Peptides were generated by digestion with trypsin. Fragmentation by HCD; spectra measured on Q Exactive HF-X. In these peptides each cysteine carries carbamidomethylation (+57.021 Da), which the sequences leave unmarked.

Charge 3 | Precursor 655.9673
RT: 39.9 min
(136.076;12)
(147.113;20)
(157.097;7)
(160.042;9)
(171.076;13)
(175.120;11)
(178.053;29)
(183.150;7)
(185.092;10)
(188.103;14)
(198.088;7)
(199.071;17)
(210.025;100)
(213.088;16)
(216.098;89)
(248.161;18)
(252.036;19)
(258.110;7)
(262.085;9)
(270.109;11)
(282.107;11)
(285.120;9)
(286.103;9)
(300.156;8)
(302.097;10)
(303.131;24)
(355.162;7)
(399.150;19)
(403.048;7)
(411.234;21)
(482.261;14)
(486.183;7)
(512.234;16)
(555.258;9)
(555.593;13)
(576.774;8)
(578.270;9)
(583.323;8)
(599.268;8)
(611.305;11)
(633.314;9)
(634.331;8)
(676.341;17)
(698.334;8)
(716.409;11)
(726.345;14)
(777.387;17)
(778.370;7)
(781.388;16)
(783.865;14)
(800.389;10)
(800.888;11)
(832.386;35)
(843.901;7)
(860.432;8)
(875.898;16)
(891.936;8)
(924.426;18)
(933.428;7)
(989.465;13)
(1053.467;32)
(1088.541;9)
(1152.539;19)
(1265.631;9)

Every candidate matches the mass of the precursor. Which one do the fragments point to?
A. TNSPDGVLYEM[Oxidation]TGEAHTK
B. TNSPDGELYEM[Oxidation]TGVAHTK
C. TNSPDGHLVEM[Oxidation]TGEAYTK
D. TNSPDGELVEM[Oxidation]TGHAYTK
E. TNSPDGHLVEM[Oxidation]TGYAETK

D

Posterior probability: 99%
Peak labels:
imm. Y 136.076
y1 147.113
SP-CO internal 157.097
SP internal 185.092
a2 188.103
b2-H2O 198.088
b2-NH3 199.071
PD internal 213.088
b2 216.098
y2 248.161
PDG internal 270.109
b3-H2O 285.120
b3-NH3 286.103
GEL internal 300.156
DGE internal 302.097
b3 303.131
PDGE internal 399.150
y4 482.261
PDGEL internal 512.234
y15 3+ 555.258
y15 3+ isotope 555.593
y10 2+ 576.774
PDGELV internal 611.305
y11 2+ 633.314
y6 676.341
y13 2+ 726.345
y7 777.387
y14 2+ 783.865
y15-CH4SO 2+ 800.389
y15-CH4SO 2+ isotope 800.888
y15 2+ 832.386
y16-CH4SO 2+ 843.901
y8-CH4SO 860.432
y16 2+ 875.898
y8 924.426
y9-CH4SO 989.465
y9 1053.467
y10-CH4SO 1088.541
y10 1152.539
y11 1265.631